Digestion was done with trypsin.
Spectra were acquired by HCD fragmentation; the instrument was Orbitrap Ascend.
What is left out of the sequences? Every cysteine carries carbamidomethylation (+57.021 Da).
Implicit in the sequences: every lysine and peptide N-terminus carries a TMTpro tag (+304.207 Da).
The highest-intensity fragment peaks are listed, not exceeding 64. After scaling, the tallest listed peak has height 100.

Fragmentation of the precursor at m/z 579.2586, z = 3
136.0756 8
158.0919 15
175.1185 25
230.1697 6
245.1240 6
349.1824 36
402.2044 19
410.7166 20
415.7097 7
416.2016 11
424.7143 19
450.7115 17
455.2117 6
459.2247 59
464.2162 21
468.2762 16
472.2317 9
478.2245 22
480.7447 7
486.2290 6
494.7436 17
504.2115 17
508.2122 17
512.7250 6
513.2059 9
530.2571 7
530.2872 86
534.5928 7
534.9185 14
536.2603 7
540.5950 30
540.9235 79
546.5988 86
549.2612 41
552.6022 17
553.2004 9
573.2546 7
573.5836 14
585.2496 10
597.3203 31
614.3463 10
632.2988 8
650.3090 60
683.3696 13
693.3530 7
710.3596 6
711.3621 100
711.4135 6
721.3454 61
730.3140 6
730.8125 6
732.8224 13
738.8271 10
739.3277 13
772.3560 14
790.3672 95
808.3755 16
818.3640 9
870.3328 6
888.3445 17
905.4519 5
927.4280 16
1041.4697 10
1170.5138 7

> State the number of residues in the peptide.
Peptide length = 12 residues.

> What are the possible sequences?
YENHS(+79.97)ATAESSR
Estimated confidence: 99%

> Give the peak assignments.
immonium Y at 136.0756, y(1)-NH3 at 158.0919, y(1) at 175.1185, y(2)-NH3 at 245.1240, y(3) at 349.1824, b(4)-H2O 2+ at 415.7097, b(4)-NH3 2+ at 416.2016, b(4) 2+ at 424.7143, b(5)-H3PO4 2+ at 459.2247, y(9)-H3PO4 2+ at 464.2162, b(1) at 468.2762, y(4) at 478.2245, b(6)-H3PO4 2+ at 494.7436, b(5) 2+ at 508.2122, y(9) 2+ at 513.2059, parent-H3PO4 3+ at 546.5988, y(5) at 549.2612, parent-H2O 3+ at 573.2546, parent-NH3 3+ at 573.5836, b(7)-H2O 2+ at 585.2496, b(2) at 597.3203, y(6)-H2O at 632.2988, y(6) at 650.3090, a(3) at 683.3696, b(3)-H2O at 693.3530, b(3) at 711.3621, y(7) at 721.3454, y(8)-H3PO4 at 790.3672, y(8)-H2O at 870.3328, y(8) at 888.3445, y(9)-H3PO4 at 927.4280, y(10)-H3PO4 at 1041.4697, y(11)-H3PO4 at 1170.5138

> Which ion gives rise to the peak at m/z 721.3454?
The ion observed at m/z 721.3454 is y(7). It represents the last 7 residues (ATAESSR), charge 1+.

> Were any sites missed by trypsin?
No missed sites.

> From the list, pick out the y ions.
y1, y3, y4, y5, y6, y7, y8 and y9.